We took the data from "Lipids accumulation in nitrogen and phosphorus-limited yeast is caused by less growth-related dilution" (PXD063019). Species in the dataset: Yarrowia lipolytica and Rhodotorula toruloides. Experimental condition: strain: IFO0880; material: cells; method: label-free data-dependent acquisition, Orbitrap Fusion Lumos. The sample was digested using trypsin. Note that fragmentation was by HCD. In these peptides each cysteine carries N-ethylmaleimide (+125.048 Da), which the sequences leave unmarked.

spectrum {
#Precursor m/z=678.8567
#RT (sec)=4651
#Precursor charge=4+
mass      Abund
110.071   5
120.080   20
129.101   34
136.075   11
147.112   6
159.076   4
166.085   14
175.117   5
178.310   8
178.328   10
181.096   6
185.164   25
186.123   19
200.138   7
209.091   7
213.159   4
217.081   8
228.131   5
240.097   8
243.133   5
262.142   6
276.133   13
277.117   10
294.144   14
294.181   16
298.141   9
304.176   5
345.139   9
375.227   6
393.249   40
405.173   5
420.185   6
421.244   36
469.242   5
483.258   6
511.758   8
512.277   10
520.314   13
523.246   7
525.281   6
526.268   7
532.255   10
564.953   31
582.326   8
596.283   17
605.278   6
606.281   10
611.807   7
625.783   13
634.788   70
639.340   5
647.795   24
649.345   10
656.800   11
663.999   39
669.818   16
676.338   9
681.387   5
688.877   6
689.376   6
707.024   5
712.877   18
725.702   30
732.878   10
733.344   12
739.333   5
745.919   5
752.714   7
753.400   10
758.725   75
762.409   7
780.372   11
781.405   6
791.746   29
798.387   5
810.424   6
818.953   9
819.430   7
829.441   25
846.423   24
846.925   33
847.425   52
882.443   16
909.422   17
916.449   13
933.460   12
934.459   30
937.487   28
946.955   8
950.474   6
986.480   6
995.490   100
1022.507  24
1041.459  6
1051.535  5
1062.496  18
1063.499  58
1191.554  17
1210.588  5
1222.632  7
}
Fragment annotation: 147.112 (y1), 262.142 (y2), 375.227 (y3), 512.277 (y4), 649.345 (y5), 780.372 (y6), 909.422 (y7), 1022.507 (y8), 511.758 (y8²⁺), 1222.632 (y10), 611.807 (y10²⁺), 676.338 (y11²⁺), 732.878 (y12²⁺), 798.387 (y13²⁺), 846.925 (y14²⁺), 564.953 (y14³⁺), 882.443 (y15²⁺), 946.955 (y16²⁺), 995.490 (y17²⁺), 663.999 (y17³⁺), 725.702 (y19³⁺), 758.725 (y20³⁺), 791.746 (y21³⁺), 829.441 (y22³⁺), 681.387 (b13²⁺), 129.101 (y1-H2O), 986.480 (y17-H2O²⁺), 209.091 (b2-H2O), 421.244 (b4-H2O), 520.314 (b5-H2O), 298.141 (int(PEA)), 110.071 (immonium H), 847.425 (y14²⁺ iso1)
What it could be:
1. EPLVVGKPEAPMLESIIEMHHLDK (near certain, 99%)
Modifications: none
Calculated mass: 2711.4026 Da
Intensity explained: 45%
Bond coverage: 20 of 23
Order not shown by the fragments: E1-P2, G6-K7, S15-I16